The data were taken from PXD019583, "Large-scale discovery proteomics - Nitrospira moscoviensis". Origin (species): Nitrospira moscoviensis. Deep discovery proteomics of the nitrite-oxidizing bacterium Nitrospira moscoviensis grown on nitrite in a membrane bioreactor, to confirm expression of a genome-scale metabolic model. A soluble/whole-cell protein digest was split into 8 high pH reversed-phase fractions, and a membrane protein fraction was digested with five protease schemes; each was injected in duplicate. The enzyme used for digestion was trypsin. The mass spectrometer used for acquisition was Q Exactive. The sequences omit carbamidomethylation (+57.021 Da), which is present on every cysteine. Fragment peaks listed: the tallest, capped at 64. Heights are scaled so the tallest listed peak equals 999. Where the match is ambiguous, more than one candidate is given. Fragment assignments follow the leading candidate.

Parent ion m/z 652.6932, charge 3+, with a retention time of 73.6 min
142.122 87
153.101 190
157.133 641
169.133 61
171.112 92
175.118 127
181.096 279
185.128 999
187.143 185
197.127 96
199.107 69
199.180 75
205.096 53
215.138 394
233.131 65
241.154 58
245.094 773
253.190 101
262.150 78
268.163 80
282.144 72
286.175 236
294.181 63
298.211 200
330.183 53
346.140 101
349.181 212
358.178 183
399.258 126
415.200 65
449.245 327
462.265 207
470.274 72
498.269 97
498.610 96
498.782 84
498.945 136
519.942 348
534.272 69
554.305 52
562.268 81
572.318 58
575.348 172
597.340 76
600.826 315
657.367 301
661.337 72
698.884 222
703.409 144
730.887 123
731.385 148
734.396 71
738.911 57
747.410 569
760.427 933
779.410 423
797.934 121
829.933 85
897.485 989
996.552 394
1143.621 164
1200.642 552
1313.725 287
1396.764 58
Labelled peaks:
ion	m/z
a2	157.133
int IG	171.112
y1	175.118
int TP-H2O	181.096
b2	185.128
int IT-CO	187.143
int IT-H2O	197.127
int TP	199.107
int GF	205.096
int IT	215.138
int PM[+15.9949]	245.094
y2	262.150
int AIT-H2O	268.163
int AIT	286.175
b3	298.211
int TPM[+15.9949]	346.140
y3	349.181
int PM[+15.9949]I	358.178
b4	399.258
int PM[+15.9949]IG	415.200
y8^2	449.245
y4	462.265
y9^2	498.782
int PM[+15.9949]IGF	562.268
y10^2	572.318
y5	575.348
y11^2	600.826
y12^2	657.367
int PM[+15.9949]IGFV	661.337
y13-CH4SO^2	698.884
y6	703.409
y13^2	730.887
y13^2 isotope	731.385
y14-CH4SO^2	747.410
y7	760.427
y14^2	779.410
y15-CH4SO^2	797.934
y15^2	829.933
y8	897.485
y9	996.552
y10	1143.621
y11	1200.642
y12	1313.725
y13-CH4SO	1396.764
Candidates, best first:
- LAITPM[+15.9949]IGFVHGQLLSSR, probability 0.99
Elemental formula: C88H146N24O24S | Calculated mass: 1955.0663 Da | Matched intensity: 86% | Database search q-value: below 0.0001 | Neutral mass: 1955.058 Da